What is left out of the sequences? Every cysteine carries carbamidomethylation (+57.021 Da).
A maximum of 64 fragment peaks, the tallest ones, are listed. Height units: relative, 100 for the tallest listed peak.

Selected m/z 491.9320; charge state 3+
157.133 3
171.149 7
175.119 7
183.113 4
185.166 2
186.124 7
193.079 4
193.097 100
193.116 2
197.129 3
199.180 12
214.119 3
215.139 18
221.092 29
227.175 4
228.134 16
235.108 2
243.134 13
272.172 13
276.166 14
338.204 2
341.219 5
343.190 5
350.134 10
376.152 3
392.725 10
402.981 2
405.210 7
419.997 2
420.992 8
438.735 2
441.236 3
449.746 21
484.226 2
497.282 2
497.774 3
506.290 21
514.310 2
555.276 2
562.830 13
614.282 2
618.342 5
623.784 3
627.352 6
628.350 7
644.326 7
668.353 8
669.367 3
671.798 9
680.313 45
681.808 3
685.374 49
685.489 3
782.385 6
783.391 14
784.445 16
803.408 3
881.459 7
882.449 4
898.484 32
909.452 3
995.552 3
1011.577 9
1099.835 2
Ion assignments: y1 +R (175.119), y2 +P (272.172), y4 +NK (514.310), y5 +N (628.350), y6 +G (685.374), y6^2 (343.190), y7 +V (784.445), y7^2 (392.725), y8 +N (898.484), y8^2 (449.746), y9 +I (1011.577), y9^2 (506.290), y10^2 +I (562.830), y11^2 +E (627.352), b2 +GY (221.092), b3 +E (350.134), y4-NH3 (497.282), y6-NH3 (668.353), y8-NH3 (881.459), y8-NH3^2 (441.236), y9-NH3^2 (497.774), y11-H2O^2 (618.342), a2 (193.097), internal NV-CO (186.124), internal II-CO (199.180), internal NV (214.119), internal EI-CO (215.139), internal II (227.175), internal IN (228.134), internal EI (243.134), internal IIN (341.219)
Candidate: GYEIINVGNNKPR 0.99
Modified residues: none; Elemental formula: C64H104N20O20; Theoretical neutral mass: 1472.7736 Da; Precursor error: +0.4 ppm; Bonds covered: 10 of 12; Protein match: Nucleotide sugar epimerase (nse, O67354); Position in protein: 235-247; Species: Aquifex aeolicus; Neutral mass: 1472.774 Da

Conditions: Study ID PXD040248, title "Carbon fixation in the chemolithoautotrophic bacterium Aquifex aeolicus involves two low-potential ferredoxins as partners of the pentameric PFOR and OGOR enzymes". Taxonomy: Aquifex aeolicus. The sample: strain: VF5; material: cells; medium: SME mineral medium with H2/CO2 and thiosulfate; time: late exponential phase; extract: soluble fraction. The proteins underwent trypsin digestion. Instrument used: Q Exactive. Fragmentation used: HCD.